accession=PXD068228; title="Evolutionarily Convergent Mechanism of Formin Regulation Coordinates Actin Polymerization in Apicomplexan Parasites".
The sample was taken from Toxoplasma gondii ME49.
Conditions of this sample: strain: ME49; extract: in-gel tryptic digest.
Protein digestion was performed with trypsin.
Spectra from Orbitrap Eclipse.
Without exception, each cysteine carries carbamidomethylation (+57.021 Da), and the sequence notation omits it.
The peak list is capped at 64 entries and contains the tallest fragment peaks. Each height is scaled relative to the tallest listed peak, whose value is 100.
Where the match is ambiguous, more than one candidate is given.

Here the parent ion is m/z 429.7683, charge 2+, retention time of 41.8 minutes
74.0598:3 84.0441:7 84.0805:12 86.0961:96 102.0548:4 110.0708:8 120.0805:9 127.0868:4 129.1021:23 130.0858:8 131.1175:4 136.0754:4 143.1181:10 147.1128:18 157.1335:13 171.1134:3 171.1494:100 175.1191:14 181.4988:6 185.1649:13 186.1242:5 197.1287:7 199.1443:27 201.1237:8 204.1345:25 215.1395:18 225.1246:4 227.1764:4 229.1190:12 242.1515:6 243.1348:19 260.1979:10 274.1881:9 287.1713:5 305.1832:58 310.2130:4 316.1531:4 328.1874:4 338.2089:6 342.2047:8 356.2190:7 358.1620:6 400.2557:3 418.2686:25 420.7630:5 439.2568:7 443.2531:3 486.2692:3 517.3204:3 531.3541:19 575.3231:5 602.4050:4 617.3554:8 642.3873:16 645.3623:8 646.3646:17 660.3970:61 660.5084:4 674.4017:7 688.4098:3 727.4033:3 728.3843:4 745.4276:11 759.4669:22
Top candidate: VVELLTGK
How sure: 0.99
Formula: C39H71N9O12
Matched intensity: 75%
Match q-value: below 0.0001
Order not fixed by the main ion series: none
Peak identities: 74.0598 (imm T) | 84.0441 (imm E-H2O) | 84.0805 (imm K-NH3) | 86.0961 (imm L/I) | 102.0548 (imm E) | 129.1021 (y1-H2O) | 130.0858 (y1-NH3) | 147.1128 (y1) | 171.1494 (a2) | 186.1242 (y2-H2O) | 197.1287 (int. LT-H2O) | 199.1443 (b2) | 201.1237 (y4-NH3^2+) | 204.1345 (y2) | 215.1395 (int. LT) | 225.1246 (int. EL-H2O) | 227.1764 (int. LL) | 229.1190 (int. VE) | 243.1348 (int. EL) | 287.1713 (y3-H2O) | 305.1832 (y3) | 328.1874 (b3) | 338.2089 (int. ELL-H2O) | 342.2047 (int. VEL) | 356.2190 (int. ELL) | 400.2557 (y4-H2O) | 418.2686 (y4) | 420.7630 (p-H2O^2+) | 531.3541 (y5) | 642.3873 (y6-H2O) | 660.3970 (y6) | 759.4669 (y7)